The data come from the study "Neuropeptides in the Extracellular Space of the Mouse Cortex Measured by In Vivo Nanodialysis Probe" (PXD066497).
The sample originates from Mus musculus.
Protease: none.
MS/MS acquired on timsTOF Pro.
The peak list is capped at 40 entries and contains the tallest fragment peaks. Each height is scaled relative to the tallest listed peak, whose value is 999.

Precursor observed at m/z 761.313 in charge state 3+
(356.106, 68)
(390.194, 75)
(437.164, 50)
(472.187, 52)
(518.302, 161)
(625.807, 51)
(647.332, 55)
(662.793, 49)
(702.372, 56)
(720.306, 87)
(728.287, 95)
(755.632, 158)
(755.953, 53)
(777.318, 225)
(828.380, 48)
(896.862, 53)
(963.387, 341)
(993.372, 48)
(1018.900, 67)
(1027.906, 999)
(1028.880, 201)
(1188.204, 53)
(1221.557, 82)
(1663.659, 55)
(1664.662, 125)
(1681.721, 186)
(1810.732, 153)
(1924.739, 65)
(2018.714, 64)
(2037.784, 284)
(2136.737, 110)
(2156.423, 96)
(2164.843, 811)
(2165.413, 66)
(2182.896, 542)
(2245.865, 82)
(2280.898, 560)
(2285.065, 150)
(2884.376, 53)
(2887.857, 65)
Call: VQEDEQDNCEETTNEKKDQ
Estimated confidence: 0.99
Modified residues: none | Bond coverage: 11 of 18 | From protein: Protein LBH (Lbh, Q9CX60) | Taxon: Mus musculus | Order taken from the database: D7-N8, E10-N14, K17-Q19
Fragment matches:
(356.106, 68) <?>
(390.194, 75) <y3>
(437.164, 50) <?>
(472.187, 52) <?>
(518.302, 161) <y4>
(625.807, 51) <?>
(647.332, 55) <y5>
(662.793, 49) <y11^2>
(702.372, 56) <?>
(720.306, 87) <?>
(728.287, 95) <?>
(755.632, 158) <precursor-NH3^3>
(755.953, 53) <?>
(777.318, 225) <y13^2>
(828.380, 48) <?>
(896.862, 53) <y15-H2O^2>
(963.387, 341) <y16^2>
(993.372, 48) <?>
(1018.900, 67) <y17-H2O^2>
(1027.906, 999) <y17^2>
(1028.880, 201) <?>
(1188.204, 53) <?>
(1221.557, 82) <y10>
(1663.659, 55) <y14-H2O>
(1664.662, 125) <y14-NH3>
(1681.721, 186) <y14>
(1810.732, 153) <y15>
(1924.739, 65) <?>
(2018.714, 64) <?>
(2037.784, 284) <y17-NH3>
(2136.737, 110) <?>
(2156.423, 96) <?>
(2164.843, 811) <y18-H2O>
(2165.413, 66) <?>
(2182.896, 542) <y18>
(2245.865, 82) <?>
(2280.898, 560) <?>
(2285.065, 150) <?>
(2884.376, 53) <?>
(2887.857, 65) <?>